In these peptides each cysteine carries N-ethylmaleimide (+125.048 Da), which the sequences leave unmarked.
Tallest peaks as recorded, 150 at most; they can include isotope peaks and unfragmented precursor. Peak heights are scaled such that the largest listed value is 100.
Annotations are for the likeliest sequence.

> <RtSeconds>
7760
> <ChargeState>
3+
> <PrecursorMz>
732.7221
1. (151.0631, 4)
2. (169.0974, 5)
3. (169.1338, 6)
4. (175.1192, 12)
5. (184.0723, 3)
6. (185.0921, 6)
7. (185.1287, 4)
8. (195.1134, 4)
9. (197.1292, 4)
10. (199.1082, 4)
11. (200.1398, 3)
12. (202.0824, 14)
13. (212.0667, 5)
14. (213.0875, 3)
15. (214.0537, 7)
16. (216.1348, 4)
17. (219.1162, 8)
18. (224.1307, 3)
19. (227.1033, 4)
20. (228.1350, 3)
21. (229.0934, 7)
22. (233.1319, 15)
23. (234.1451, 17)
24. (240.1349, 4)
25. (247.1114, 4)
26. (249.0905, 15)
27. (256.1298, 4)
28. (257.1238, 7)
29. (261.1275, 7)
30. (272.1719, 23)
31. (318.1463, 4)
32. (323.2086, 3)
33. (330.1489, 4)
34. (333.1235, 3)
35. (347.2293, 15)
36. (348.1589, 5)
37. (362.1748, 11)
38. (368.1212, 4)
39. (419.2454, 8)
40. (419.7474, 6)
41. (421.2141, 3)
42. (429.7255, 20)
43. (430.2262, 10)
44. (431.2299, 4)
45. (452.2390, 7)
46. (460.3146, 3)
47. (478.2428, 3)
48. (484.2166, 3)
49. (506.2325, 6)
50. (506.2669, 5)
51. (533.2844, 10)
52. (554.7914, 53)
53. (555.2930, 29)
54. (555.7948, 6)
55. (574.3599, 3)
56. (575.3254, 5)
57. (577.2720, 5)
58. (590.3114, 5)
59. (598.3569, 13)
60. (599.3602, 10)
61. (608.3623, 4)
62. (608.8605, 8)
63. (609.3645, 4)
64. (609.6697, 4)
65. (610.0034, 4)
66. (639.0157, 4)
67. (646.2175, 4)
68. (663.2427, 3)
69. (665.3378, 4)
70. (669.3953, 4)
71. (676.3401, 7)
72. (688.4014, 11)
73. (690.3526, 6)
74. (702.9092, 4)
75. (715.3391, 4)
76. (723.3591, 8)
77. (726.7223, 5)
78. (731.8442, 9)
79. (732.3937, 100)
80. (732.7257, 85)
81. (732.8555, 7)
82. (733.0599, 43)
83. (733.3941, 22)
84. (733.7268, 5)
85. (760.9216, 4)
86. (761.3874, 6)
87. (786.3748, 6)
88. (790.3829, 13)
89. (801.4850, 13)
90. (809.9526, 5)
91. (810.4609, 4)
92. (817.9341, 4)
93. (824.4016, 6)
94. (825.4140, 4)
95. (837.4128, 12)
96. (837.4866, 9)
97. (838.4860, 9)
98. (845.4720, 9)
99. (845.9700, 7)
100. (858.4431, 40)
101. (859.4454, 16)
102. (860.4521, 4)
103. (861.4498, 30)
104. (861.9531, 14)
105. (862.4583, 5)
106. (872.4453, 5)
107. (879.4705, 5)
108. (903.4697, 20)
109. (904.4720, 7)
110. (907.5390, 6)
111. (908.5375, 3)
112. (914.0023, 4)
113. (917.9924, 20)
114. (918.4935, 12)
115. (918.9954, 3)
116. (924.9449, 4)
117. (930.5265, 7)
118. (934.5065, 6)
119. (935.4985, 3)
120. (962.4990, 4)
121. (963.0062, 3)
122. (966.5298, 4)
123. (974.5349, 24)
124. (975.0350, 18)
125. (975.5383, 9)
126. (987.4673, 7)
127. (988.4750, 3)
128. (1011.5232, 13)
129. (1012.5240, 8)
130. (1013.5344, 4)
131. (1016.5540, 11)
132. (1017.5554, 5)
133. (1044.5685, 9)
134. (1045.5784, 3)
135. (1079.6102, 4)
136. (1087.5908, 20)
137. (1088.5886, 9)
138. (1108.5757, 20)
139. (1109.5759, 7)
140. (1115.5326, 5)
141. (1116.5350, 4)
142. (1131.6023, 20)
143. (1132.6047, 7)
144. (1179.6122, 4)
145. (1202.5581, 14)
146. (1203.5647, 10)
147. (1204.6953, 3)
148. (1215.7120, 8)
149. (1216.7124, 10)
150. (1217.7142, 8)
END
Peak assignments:
y1 175.1192
y10 1204.6953
y12(2+) 702.9092
y14(2+) 817.9341
y15(2+) 861.4498
y16(2+) 917.9924
y17(2+) 974.5349
b2 249.0905
b3 362.1748
b18(2+) 1011.5232
b2-CH4SO 185.0921
parent-H2O(3+) 726.7223
y15(2+) M+1 861.9531
y15(2+) M+2 862.4583
y16(2+) M+1 918.4935
y16(2+) M+2 918.9954
y17(2+) M+1 975.0350
y17(2+) M+2 975.5383
Match: TM[+15.9949]LISDDSITTDKLKETIR
P(correct): 90%
PTMs: oxidation on M2; Calculated monoisotopic mass: 2195.1355 Da; Protein match: Mitochondrial proton/calcium exchanger protein (Letm1, P91927); Residues: 448-466; Taxon: Drosophila melanogaster; Order taken from the database: T1-M2, S8-I9, T10-I18
Looks chimeric with: SGGMSNELNNIISK (2+), giving b3 202.0824, y2 234.1451, b4 333.1235, y3 347.2293, y4 460.3146, y5 574.3599, b7 663.2427, y6 688.4014, y7 801.4850, y8 930.5265, y9 1044.5685, y10 1131.6023

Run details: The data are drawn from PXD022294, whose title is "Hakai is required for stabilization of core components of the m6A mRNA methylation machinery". The sample material stems from Drosophila melanogaster. The sample: strain: S2R+; material: cells; genotype: control knockdown (lacZ dsRNA). The digesting enzyme was trypsin. Fragment spectra were generated by HCD and measured on Q Exactive Plus.